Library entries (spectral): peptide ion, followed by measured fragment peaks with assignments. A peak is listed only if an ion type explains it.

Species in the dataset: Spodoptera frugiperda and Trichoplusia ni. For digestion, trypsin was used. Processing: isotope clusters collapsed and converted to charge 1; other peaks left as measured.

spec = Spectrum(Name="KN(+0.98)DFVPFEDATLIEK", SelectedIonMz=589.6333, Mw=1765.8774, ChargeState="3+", peaks=[(120.080, 133, "imm F"), (129.102, 111, "y1-H2O"), (130.086, 37, "y1-NH3"), (147.112, 114, "y1"), (217.132, 182, "PF-CO internal"), (231.060, 32, "N(+0.98)D internal"), (243.130, 25, "IE internal"), (244.129, 112, "b2"), (245.129, 58, "PF internal"), (258.142, 34, "y2-H2O"), (276.156, 94, "y2"), (341.143, 27, "b3-H2O"), (359.158, 47, "b3"), (374.168, 41, "PFE internal"), (389.236, 128, "y3"), (489.197, 118, "b4-NH3"), (502.321, 129, "y4"), (506.222, 109, "b4"), (577.293, 181, "a5"), (603.366, 145, "y5"), (605.295, 1000, "b5"), (674.404, 63, "y6"), (789.433, 352, "y7"), (849.408, 184, "b7"), (900.468, 95, "y8-H2O"), (918.482, 234, "y8"), (1065.538, 146, "y9"), (1162.596, 93, "y10")])
ID confidence: high